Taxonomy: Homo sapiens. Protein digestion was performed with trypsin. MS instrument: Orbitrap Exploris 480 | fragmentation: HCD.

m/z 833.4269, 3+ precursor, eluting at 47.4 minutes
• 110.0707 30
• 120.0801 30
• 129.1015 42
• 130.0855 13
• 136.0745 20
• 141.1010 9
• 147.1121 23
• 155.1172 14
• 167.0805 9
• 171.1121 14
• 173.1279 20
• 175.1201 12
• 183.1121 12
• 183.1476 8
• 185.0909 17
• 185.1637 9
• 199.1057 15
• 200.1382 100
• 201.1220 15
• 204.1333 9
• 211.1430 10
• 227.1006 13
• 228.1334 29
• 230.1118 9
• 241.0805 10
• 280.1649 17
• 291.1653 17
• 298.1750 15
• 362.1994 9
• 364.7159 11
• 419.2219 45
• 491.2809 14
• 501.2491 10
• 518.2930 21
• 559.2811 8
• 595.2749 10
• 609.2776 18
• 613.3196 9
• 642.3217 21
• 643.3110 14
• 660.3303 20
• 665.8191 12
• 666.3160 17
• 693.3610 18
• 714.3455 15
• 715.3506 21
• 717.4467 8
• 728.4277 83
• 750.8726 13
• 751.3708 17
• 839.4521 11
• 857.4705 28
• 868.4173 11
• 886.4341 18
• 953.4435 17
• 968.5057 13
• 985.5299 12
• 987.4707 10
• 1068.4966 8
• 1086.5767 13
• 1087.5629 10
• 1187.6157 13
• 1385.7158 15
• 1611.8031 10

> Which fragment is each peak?
147.1121 y1
362.1994 y3
419.2219 y4
518.2930 y5
728.4277 y7
364.7159 y7^2
857.4705 y8
985.5299 y9
1086.5767 y10
1187.6157 y11
1385.7158 y13
693.3610 y13^2
1611.8031 y15
1087.5629 y20^2
228.1334 b2
129.1015 y1-H2O
130.0855 y1-NH3
839.4521 y8-H2O
968.5057 y9-NH3
200.1382 a2
167.0805 int(PS-H2O)
171.1121 int(TP-CO)
173.1279 int(SI-CO)
183.1121 int(SI-H2O)
183.1476 int(IP-CO)
185.0909 int(PS)
199.1057 int(TP)
201.1220 int(SI)
211.1430 int(IP)
227.1006 int(PE)
230.1118 int(TQ)
280.1649 int(IPS-H2O)
298.1750 int(IPS)
559.2811 int(PSIFN)
660.3303 int(PSIFNT)
120.0801 immonium F

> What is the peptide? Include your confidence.
NIPSIFNTPEPTTTQEPLVGSQK, probability 99%

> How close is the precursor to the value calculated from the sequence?
A theoretical m/z of 833.4306 puts the error at -4.5 ppm.

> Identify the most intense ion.
m/z 200.1382 = a2; the first 2 residues (NI), charge 1+, minus CO.

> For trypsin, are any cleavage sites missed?
None were missed.

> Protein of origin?
HMG box transcription factor BBX (BBX, Q8WY36), residues 802 to 824.